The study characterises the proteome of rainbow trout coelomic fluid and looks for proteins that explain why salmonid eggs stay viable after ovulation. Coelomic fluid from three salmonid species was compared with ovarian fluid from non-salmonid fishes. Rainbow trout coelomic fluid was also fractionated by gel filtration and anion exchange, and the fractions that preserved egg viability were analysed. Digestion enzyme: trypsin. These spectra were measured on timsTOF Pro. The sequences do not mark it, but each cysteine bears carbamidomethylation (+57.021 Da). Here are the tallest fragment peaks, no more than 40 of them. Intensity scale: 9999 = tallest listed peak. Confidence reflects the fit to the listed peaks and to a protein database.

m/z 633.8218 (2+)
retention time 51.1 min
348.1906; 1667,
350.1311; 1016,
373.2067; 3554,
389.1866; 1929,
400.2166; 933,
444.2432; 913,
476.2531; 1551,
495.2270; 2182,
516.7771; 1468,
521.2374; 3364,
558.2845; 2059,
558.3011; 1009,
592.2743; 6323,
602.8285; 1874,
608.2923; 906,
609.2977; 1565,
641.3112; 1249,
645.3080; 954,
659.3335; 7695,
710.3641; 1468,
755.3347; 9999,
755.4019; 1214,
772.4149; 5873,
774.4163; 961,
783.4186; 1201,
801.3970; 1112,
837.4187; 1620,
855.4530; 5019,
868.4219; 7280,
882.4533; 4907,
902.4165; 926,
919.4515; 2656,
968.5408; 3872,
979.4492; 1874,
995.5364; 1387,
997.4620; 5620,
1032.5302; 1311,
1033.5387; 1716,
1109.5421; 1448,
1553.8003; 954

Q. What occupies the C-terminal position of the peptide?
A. K, lysine.

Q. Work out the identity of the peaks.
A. 659.3335 is y6; 772.4149 is y7; 855.4530 is y8-CH4SO; 968.5408 is y9-CH4SO; 373.2067 is y3; 919.4515 is y8; 495.2270 is b4; 558.2845 is y5; 348.1906 is b3; 516.7771 is y9++; 1032.5302 is y9; 400.2166 is int LTNA; 902.4165 is y8-NH3; 444.2432 is y4

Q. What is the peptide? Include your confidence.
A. SFLM[Oxidation]LTNAPEK
Conf.: very high

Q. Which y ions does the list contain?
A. y3, y4, y5, y6, y7, y8 and y9.

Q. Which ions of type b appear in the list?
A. b3 and b4.